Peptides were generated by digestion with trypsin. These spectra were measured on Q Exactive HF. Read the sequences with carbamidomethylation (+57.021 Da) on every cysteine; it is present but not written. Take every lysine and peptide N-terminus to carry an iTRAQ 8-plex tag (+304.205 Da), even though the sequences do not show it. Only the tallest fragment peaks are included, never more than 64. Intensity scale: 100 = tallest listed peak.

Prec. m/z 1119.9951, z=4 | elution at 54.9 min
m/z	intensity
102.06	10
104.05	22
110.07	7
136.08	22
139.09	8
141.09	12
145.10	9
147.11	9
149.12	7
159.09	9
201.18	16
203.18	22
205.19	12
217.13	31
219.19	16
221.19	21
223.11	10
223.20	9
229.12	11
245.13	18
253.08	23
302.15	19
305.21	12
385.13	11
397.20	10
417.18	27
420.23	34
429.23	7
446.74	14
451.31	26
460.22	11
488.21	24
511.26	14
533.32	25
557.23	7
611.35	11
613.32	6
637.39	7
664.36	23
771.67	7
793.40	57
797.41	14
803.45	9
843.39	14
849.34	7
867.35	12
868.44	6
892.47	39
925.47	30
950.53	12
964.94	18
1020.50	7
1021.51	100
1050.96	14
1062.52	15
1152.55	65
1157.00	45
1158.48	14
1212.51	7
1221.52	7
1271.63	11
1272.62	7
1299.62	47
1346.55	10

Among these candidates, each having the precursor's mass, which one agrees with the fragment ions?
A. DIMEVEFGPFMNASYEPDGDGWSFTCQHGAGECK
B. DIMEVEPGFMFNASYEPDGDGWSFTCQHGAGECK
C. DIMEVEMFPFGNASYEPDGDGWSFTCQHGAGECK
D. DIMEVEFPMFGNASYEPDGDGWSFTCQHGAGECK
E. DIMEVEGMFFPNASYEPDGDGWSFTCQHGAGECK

DIMEVEMFPFGNASYEPDGDGWSFTCQHGAGECK, labeled C.

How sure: firm, 99%
Ions assigned: y(1) 451.31 | y(2) 611.35 | y(4) 797.41 | y(5) 868.44 | y(6) 925.47 | y(7) 1062.52 | y(12)++ 843.39 | y(14)++ 964.94 | y(16)++ 1050.96 | y(18)++ 1157.00 | y(18)+++ 771.67 | y(19)++ 1221.52 | y(21)++ 1346.55 | b(1) 420.23 | b(2) 533.32 | b(3) 664.36 | b(4) 793.40 | b(5) 892.47 | b(6) 1021.51 | b(7) 1152.55 | b(8) 1299.62 | y(19)-H2O++ 1212.51 | a(8) 1271.63 | int(IM-CO) 217.13 | int(EV) 229.12 | int(IM) 245.13 | int(PFG) 302.15 | int(PDGD) 385.13 | imm E 102.06 | imm M 104.05 | imm H 110.07 | imm Y 136.08 | imm W 159.09